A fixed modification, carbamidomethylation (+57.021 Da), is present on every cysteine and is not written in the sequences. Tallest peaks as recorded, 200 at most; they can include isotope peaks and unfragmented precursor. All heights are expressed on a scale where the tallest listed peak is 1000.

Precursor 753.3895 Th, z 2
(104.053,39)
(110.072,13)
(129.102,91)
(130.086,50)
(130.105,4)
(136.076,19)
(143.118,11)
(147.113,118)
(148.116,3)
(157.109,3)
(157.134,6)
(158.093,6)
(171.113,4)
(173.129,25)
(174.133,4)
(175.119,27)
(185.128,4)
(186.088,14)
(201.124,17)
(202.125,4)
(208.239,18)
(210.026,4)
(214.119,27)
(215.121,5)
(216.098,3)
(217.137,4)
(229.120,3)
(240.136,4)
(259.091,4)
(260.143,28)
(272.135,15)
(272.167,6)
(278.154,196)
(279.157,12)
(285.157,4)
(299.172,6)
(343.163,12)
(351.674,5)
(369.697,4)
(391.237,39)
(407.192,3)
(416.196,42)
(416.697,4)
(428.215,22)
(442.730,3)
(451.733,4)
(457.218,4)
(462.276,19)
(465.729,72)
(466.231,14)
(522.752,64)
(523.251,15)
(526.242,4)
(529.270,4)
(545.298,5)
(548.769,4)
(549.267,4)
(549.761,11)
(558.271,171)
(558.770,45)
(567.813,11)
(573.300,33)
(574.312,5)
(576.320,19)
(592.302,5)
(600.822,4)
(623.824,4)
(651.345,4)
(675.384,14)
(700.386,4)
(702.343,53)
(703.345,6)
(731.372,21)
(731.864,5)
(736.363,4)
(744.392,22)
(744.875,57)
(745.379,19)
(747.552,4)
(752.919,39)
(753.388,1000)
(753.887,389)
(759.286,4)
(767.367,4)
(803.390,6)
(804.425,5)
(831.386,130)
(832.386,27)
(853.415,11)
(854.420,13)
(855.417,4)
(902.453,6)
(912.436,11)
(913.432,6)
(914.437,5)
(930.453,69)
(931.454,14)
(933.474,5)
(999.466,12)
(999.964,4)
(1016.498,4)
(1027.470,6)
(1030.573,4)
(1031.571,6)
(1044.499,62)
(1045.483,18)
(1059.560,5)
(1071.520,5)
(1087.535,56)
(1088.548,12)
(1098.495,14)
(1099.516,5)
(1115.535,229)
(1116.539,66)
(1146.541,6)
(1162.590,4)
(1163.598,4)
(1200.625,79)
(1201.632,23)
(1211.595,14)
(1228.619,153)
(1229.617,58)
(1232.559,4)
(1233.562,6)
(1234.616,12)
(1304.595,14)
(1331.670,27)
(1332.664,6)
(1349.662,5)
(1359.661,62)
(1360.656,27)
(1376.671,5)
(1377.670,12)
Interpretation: RDTTVEEVNAIMK [0.99]
Mods: none
Chemical formula: C62H108N18O23S
Precursor error: +5.9 ppm
Intensity explained: 89%
Bonds covered: 10 of 12
Fragment assignments: 147.113: y1, 278.154: y2, 391.237: y3, 462.276: y4, 576.320: y5, 675.384: y6, 804.425: y7, 933.474: y8, 1349.662: y12, 272.135: b2, 573.300: b5, 702.343: b6, 351.674: b6^2, 831.386: b7, 416.196: b7^2, 930.453: b8, 465.729: b8^2, 1044.499: b9, 522.752: b9^2, 1115.535: b10, 558.271: b10^2, 1228.619: b11, 1359.661: b12, 129.102: y1-H2O, 130.086: y1-NH3, 260.143: y2-H2O, 343.163: b6-NH3^2, 407.192: b7-H2O^2, 912.436: b8-H2O, 457.218: b8-NH3^2, 1027.470: b9-NH3, 549.267: b10-H2O^2, 549.761: b10-NH3^2, 1211.595: b11-NH3, 803.390: a7, 902.453: a8, 1016.498: a9, 1087.535: a10, 1200.625: a11, 1331.670: a12, 744.875: prec-NH3^2, 753.388: prec^2, 157.134: internal AI-CO, 158.093: internal NA-CO, 173.129: internal TV-CO, 185.128: internal AI, 186.088: internal NA, 201.124: internal TV, 214.119: internal VN, 229.120: internal VE, 259.091: internal EE, 285.157: internal VNA, 299.172: internal NAI, 104.053: Imm-M, 130.105: y1-H2O M+1, 148.116: y1 M+1, 174.133: internal TV-CO M+1, 202.125: internal TV M+1, 215.121: internal VN M+1, 279.157: y2 M+1, 416.697: b7^2 M+1, 466.231: b8^2 M+1, 523.251: b9^2 M+1, 558.770: b10^2 M+1, 703.345: b6 M+1, 745.379: prec-NH3^2 M+1, 753.887: prec^2 M+1, 832.386: b7 M+1, 913.432: b8-H2O M+1, 914.437: b8-H2O M+2, 931.454: b8 M+1, 1116.539: b10 M+1, 1201.632: a11 M+1, 1229.617: b11 M+1, 1332.664: a12 M+1, 1360.656: b12 M+1

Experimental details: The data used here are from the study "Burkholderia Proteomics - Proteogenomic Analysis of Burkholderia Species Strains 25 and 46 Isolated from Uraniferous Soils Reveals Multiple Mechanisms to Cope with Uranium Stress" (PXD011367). Derived from Burkholderia sp. H5.7(2011). Sample conditions: strain: SRS-46; genome: SAMN08567954; material: cells; treatment: untreated (no uranium); dose: 0 µM uranium; time: 1 day; medium: 4 M medium with 0.04% yeast extract. Cleavage enzyme: trypsin. Spectra were acquired on Q Exactive.